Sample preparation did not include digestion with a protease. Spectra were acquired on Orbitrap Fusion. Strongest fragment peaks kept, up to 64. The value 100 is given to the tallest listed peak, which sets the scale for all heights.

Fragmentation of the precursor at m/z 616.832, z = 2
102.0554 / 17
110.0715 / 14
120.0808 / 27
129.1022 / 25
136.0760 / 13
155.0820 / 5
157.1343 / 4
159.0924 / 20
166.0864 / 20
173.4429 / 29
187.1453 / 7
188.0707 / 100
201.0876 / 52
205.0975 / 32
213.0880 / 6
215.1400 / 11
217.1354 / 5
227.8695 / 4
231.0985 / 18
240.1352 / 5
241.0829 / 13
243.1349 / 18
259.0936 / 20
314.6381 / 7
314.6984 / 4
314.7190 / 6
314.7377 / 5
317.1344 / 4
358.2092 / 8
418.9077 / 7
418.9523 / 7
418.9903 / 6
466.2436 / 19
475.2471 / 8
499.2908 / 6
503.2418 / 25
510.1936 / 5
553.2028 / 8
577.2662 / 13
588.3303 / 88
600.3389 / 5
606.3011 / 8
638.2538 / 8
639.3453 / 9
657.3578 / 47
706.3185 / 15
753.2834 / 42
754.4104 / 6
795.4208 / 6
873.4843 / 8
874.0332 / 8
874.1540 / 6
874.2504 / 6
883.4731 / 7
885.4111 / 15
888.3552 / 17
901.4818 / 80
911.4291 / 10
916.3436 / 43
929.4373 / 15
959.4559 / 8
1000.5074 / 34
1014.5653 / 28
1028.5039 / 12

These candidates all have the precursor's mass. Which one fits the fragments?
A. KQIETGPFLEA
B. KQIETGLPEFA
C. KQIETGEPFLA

A.

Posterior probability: 99%
Peak assignments:
102.06,immonium E
120.08,immonium F
201.09,y2-H2O+
240.14,b2-NH3+
499.29,b4+
600.34,b5+
639.35,b6-H2O+
657.36,b6+
754.41,b7+
873.48,a8+
883.47,b8-H2O+
901.48,b8+
1014.57,b9+
Probable second peptide in the scan: AEHGDQDYIW, 2+, precursor 617.26. Ions: y1+ 205.10, b5+ 510.19, b6+ 638.25, b7+ 753.28, b8+ 916.34